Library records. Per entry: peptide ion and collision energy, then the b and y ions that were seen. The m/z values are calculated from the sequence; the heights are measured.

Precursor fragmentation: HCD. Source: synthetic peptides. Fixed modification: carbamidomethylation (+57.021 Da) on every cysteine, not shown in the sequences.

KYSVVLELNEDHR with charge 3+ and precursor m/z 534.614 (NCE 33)
156.593|4[y2²⁺] 175.119|31[y1] 214.106|2[y3²⁺] 278.627|1[y4²⁺] 292.166|5[b2]
312.178|100[y2] 335.649|12[y5²⁺] 345.713|2[b6²⁺] 379.198|2[b3] 392.191|16[y6²⁺]
410.234|1[b7²⁺] 427.205|16[y3] 456.712|4[y7²⁺] 478.266|16[b4] 513.254|8[y8²⁺]
556.247|23[y4] 562.788|8[y9²⁺] 577.334|38[b5] 588.319|1[b10²⁺] 612.323|2[y10²⁺]
655.839|6[y11²⁺] 670.290|67[y5] 690.419|25[b6] 737.370|7[y12²⁺] 783.374|35[y6]
819.461|25[b7] 912.417|26[y7] 932.545|3[b8] 1025.501|15[y8] 1124.569|5[y9]

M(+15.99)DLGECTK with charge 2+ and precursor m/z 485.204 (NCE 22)
147.113|11[y1] 248.160|6[y2] 263.070|41[b2] 376.154|37[b3] 408.191|9[y3]
433.175|2[b4] 537.234|9[y4] 594.255|100[y5] 707.339|46[y6] 722.248|2[b6]
822.366|18[y7]

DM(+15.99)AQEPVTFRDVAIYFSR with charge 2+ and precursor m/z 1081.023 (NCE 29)
175.119|26[y1] 263.070|6[b2] 334.107|7[b3] 462.165|8[b4] 572.283|10[y4]
591.208|8[b5] 756.404|7[y6] 785.922|84[y13²⁺] 855.472|36[y7] 914.473|8[y15²⁺]
949.992|9[y16²⁺] 970.499|7[y8] 1023.509|100[y17²⁺] 1306.573|15[b11] 1589.763|9[b14]

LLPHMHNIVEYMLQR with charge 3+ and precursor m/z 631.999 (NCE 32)
175.119|23[y1] 227.175|35[b2] 274.155|4[y4²⁺] 303.178|10[y2] 355.686|4[y5²⁺]
365.197|4[b6²⁺] 416.262|26[y3] 422.218|35[b7²⁺] 478.760|11[b8²⁺] 547.302|32[y4]
592.816|6[b10²⁺] 651.835|8[y10²⁺] 710.365|65[y5] 717.355|10[y11²⁺] 729.386|4[b6]
785.885|18[y12²⁺] 834.411|76[y13²⁺] 839.408|100[y6] 843.429|12[b7] 938.476|76[y7]
956.513|6[b8] 1051.560|14[y8] 1165.603|15[y9] 1302.662|21[y10] 1433.703|15[y11]

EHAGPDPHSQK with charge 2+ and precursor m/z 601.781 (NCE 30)
147.113|6[y1] 267.109|62[b2] 275.171|5[y2] 338.146|30[b3] 362.203|19[y3]
395.167|8[b4] 499.262|2[y4] 537.260|16[y10²⁺] 596.315|100[y5] 607.247|34[b6]
808.395|14[y7] 865.416|38[y8] 936.453|51[y9]

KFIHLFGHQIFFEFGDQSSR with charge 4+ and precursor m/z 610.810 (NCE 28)
175.119|10[y1] 239.124|5[y4²⁺] 262.151|8[y2] 296.638|6[y5²⁺] 325.149|7[y6²⁺]
349.183|41[y3] 370.207|10[b9³⁺] 398.683|28[y7²⁺] 407.901|13[b10³⁺] 456.924|15[b11³⁺]
477.242|43[y4] 490.777|4[b8²⁺] 505.947|4[b12³⁺] 526.314|3[b4] 548.961|18[b13³⁺]
554.806|42[b9²⁺] 592.269|38[y5] 649.290|100[y6] 684.882|70[b11²⁺] 727.030|3[b18³⁺]
758.417|52[b12²⁺] 796.358|43[y7] 822.938|96[b13²⁺] 896.472|8[b14²⁺] 925.401|12[y8]
982.496|9[b16²⁺] 1072.469|5[y9]

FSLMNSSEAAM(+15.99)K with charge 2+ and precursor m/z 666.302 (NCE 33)
147.113|91[y1] 235.108|69[b2] 294.148|51[y2] 348.192|43[b3] 365.185|39[y3]
436.222|27[y4] 652.297|27[y6] 739.329|60[y7] 853.372|100[y8] 984.412|58[y9]
1097.497|22[y10]

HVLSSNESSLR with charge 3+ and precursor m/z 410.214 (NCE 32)
175.119|65[y1] 237.135|76[b2] 288.203|27[y2] 296.158|6[y5²⁺] 350.219|31[b3]
353.180|14[y6²⁺] 375.235|93[y3] 384.188|2[b7²⁺] 437.251|22[b4] 462.267|100[y4]
524.283|9[b5] 591.310|40[y5] 638.326|15[b6] 705.353|24[y6] 767.368|3[b7]